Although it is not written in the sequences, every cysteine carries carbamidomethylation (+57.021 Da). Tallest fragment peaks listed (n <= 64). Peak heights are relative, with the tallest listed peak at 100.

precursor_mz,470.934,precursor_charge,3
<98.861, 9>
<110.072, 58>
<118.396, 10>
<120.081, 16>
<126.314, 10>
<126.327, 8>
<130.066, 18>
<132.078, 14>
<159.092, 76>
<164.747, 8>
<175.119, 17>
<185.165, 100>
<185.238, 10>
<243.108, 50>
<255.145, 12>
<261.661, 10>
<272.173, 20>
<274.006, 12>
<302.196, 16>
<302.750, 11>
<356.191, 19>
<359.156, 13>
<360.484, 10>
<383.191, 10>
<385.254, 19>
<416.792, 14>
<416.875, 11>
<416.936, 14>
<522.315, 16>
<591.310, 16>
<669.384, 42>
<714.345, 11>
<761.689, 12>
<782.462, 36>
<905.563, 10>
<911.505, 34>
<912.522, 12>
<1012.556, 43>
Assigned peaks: 175.119 -> y(1), 272.173 -> y(2), 385.254 -> y(3), 522.315 -> y(4), 261.661 -> y(4)++, 669.384 -> y(5), 782.462 -> y(6), 911.505 -> y(7), 1012.556 -> y(8), 255.145 -> y(2)-NH3, 591.310 -> y(9)-NH3++, 185.165 -> a(2), 110.072 -> imm(H), 120.081 -> imm(F), 159.092 -> imm(W)
Possible identities:
1) LVWTELFHLPR - firm, 99%
Bonds covered: 8 of 10; Neutral mass: 1409.780 Da

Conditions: The sample originates from Drosophila melanogaster. The study examines how the CELF family RNA-binding protein Bruno 1 (Bru1) controls myofibril assembly, growth and maturation and a developmental splicing transition in Drosophila indirect flight muscle. Whole-proteome label-free mass spectrometry compared control (w1118) and bru1 mutant (bru1M2) flight muscle at 72 h after puparium formation and in 1-day adults, with 4 biological replicates per genotype, alongside mRNA-Seq. Conditions of this sample: material: flight muscle. Enzymatic digestion was performed using trypsin. Setup: Q Exactive HF, HCD.